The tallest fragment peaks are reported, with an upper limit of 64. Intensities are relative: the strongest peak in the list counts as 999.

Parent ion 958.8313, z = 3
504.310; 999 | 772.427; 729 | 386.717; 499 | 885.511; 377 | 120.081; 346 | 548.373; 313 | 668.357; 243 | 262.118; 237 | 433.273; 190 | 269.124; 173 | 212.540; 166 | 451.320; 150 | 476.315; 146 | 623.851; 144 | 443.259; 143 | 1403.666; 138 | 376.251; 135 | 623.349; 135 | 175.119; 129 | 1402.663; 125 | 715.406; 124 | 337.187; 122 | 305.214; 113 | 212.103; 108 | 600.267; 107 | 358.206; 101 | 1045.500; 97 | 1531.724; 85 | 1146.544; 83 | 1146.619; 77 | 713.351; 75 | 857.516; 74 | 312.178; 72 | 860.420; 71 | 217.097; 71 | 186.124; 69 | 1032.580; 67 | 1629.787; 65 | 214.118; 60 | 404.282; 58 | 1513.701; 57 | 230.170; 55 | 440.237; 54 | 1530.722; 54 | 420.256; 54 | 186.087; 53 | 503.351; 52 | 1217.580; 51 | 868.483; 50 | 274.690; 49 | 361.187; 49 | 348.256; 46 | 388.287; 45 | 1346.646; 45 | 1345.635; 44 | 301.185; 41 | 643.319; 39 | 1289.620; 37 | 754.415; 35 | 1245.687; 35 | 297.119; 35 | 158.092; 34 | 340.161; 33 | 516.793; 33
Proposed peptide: [TMTpro]-AGAPNGLFNVVQGGAATGQFLC[Carbamidomethyl]QHR - confident
Modifications: a TMTpro tag on the N-terminus and carbamidomethylation on C22; Monoisotopic mass: 2873.4680 Da; Precursor error: +1.4 ppm; Bonds covered: 21 of 24; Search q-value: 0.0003; Protein match: 4-trimethylaminobutyraldehyde dehydrogenase (Aldh9a1, Q9JLJ3); Position in protein: 199-223; Precursor neutral mass: 2873.472 Da; Order not shown by the fragments: P4-N5, G14-A15, G18-Q19
Ions assigned: 504.31 (b(3)); 772.43 (b(6)); 885.51 (b(7)); 120.08 (immonium F); 262.12 (int(FN)); 433.27 (b(2)); 269.12 (int(PNG)); 476.32 (a(3)); 1403.67 (y(13) M+1); 376.25 (b(1)); 175.12 (y(1)); 1402.66 (y(13)); 715.41 (b(5)); 305.21 (cleaved tag); 212.10 (int(PN)); 600.27 (y(4)); 1045.50 (y(8)); 1531.72 (y(14) M+1); 1146.54 (y(9)); 1146.62 (b(9)); 713.35 (y(5)); 857.52 (a(7)); 312.18 (y(2)); 860.42 (y(6)); 186.12 (int(NV-CO)); 1032.58 (b(8)); 1629.79 (y(15)); 214.12 (int(NV)); 1513.70 (y(14)-NH3); 440.24 (y(3)); 1530.72 (y(14)); 186.09 (int(QG)); 1217.58 (y(10)); 868.48 (b(7)-NH3); 361.19 (int(FNV)); 348.26 (a(1)); 1346.65 (y(12) M+1); 1345.64 (y(12)); 643.32 (int(PNGLFN)); 754.42 (b(6)-H2O); 1245.69 (b(10)); 158.09 (y(1)-NH3); 340.16 (int(GAPN))

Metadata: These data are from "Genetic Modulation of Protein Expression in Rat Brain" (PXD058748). Sample from Rattus norvegicus. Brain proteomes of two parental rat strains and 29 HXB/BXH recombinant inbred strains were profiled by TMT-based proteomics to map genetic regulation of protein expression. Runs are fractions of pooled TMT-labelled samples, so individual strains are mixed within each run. Recorded for this sample: material: whole brain. Proteins were digested with trypsin. The spectra come from Orbitrap Fusion, and fragmentation was by HCD.